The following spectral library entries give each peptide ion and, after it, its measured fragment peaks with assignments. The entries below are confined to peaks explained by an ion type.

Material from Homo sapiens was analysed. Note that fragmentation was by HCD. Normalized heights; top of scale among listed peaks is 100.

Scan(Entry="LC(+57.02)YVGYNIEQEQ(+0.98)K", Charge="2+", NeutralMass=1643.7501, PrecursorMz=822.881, m_z=[101.07, 102.06, 129.10, 130.09, 133.04, 136.08, 147.11, 215.14, 221.09, 228.13, 235.14, 240.10, 243.13, 246.13, 258.11, 258.15, 263.14, 274.12, 276.16, 296.11, 320.16, 324.10, 335.14, 357.17, 387.19, 405.20, 423.17, 437.19, 448.22, 508.26, 515.24, 516.24, 533.26, 536.25, 593.28, 644.29, 662.30, 757.34, 775.38, 872.40, 889.43, 1052.49, 1092.48, 1109.51, 1208.58, 1371.64], i=[3.1, 1.4, 11.3, 7.0, 5.9, 65.1, 8.1, 3.9, 1.7, 3.2, 13.8, 3.1, 1.7, 19.4, 1.6, 4.9, 5.7, 100.0, 2.0, 16.8, 1.3, 10.9, 5.3, 1.4, 4.6, 4.4, 7.0, 40.7, 3.7, 4.9, 1.9, 6.6, 12.2, 1.5, 1.4, 4.9, 19.8, 1.4, 11.1, 1.5, 17.3, 15.0, 1.9, 83.9, 36.4, 38.0], ion=["Imm-Q", "Imm-E", "y1-H2O", "y1-NH3", "Imm-C(cam)", "Imm-Y", "y1", "IE-CO internal", "GY internal", "NI internal", "YV-CO internal", "EQ-H2O internal", "IE internal", "a2", "EQ internal", "y2-H2O", "YV internal", "b2", "y2", "C(+57.02)Y-CO internal", "YVG internal", "C(+57.02)Y internal", "GYN internal", "NIE internal", "y3-H2O", "y3", "C(+57.02)YV internal", "b3", "GYNI internal", "a4", "y4-H2O", "y4-NH3", "y4", "b4", "b5", "y5-H2O", "y5", "y12-H2O^2", "y6", "y7-NH3", "y7", "y8", "y9-NH3", "y9", "y10", "y11"])
Confidence in the match: 0.99

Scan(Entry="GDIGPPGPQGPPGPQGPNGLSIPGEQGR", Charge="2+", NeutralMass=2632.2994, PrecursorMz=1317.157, m_z=[155.08, 175.12, 232.14, 252.14, 298.18, 343.16, 360.20, 412.22, 440.22, 477.25, 534.27, 546.26, 594.28, 626.30, 643.32, 756.40, 819.40, 843.43, 859.41, 876.42, 879.46, 973.48, 1013.53, 1020.52, 1021.02, 1097.55, 1127.55, 1137.07, 1137.56, 1146.08, 1174.59, 1224.64, 1281.66, 1308.66, 1352.66, 1409.70, 1506.76, 1563.76, 1620.76, 1660.85, 1757.90, 1814.90, 1972.98, 1974.01, 1991.01, 2040.02, 2194.06], i=[2.9, 6.1, 6.0, 2.7, 2.7, 1.6, 7.5, 1.6, 3.8, 5.0, 5.2, 4.3, 3.1, 4.5, 100.0, 7.0, 6.6, 11.2, 1.4, 9.6, 5.7, 2.7, 4.3, 4.8, 6.7, 4.9, 4.7, 3.0, 2.6, 30.2, 13.5, 6.6, 9.3, 9.2, 4.7, 1.6, 5.4, 1.4, 1.4, 6.9, 11.2, 7.6, 2.8, 5.4, 8.2, 2.9, 3.3], ion=["GP internal", "y1", "y2", "GPP internal", "SIP internal", "b4", "y3", "a5", "b5", "PPGPQ internal", "PPGPQG internal", "y5", "b7", "y6-NH3", "y6", "y7", "b9", "y8", "b10-NH3", "b10", "y18^2", "b11", "y10", "y21^2", "y21^2 M+1", "y23^2", "b13", "y24-H2O^2", "y24-NH3^2", "y24^2", "y25^2", "y12", "y13", "prec-NH3^2", "b15", "b16", "y15", "y16", "b18", "y17", "y18", "y19", "b22-H2O", "b22-NH3", "b22", "y21", "y23"])
Confidence in the match: 0.99

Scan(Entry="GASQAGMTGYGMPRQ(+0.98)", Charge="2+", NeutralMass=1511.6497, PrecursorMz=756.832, m_z=[101.07, 104.05, 129.07, 136.08, 159.08, 198.09, 200.10, 216.10, 257.12, 287.14, 326.15, 344.16, 384.19, 387.20, 397.18, 398.17, 401.22, 415.20, 532.26, 589.28, 686.30, 752.34, 809.37, 910.41, 1041.45, 1098.47, 1169.52, 1280.55], i=[54.9, 4.3, 34.3, 13.2, 3.9, 16.1, 5.8, 55.5, 5.4, 23.3, 20.6, 15.0, 6.7, 3.8, 4.7, 4.2, 54.2, 6.1, 5.3, 31.3, 4.8, 13.1, 41.5, 63.3, 23.3, 100.0, 68.7, 5.7], ion=["a2", "Imm-M", "b2", "Imm-Y", "AS internal", "b3-H2O", "QA internal", "b3", "QAG internal", "y2-NH3", "b4-H2O", "b4", "y3-NH3", "a5", "b5-H2O", "b5-NH3", "y3", "b5", "y4", "y5", "b8-H2O", "y6", "y7", "y8", "y9", "y10", "y11", "y12-NH3"])
Confidence in the match: 0.99

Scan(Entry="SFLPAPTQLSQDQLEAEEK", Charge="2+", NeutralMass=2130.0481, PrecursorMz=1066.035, m_z=[147.11, 207.11, 235.11, 276.15, 327.17, 348.19, 440.25, 445.25, 476.24, 516.28, 605.28, 799.38, 799.88, 808.39, 892.44, 948.98, 1176.54, 1289.63, 1598.76, 1615.78, 1783.87], i=[4.9, 33.8, 60.4, 12.5, 12.0, 25.0, 6.6, 9.5, 24.5, 8.5, 9.0, 8.0, 22.0, 87.6, 100.0, 11.6, 61.8, 23.3, 9.2, 75.7, 60.3], ion=["y1", "a2", "b2", "y2", "PTQ internal", "b3", "PTQL internal", "b4", "y4", "b5", "y5", "y14-H2O^2", "y14-NH3^2", "y14^2", "y16^2", "y17^2", "y10", "y11", "y14-NH3", "y14", "y16"])
Confidence in the match: 0.99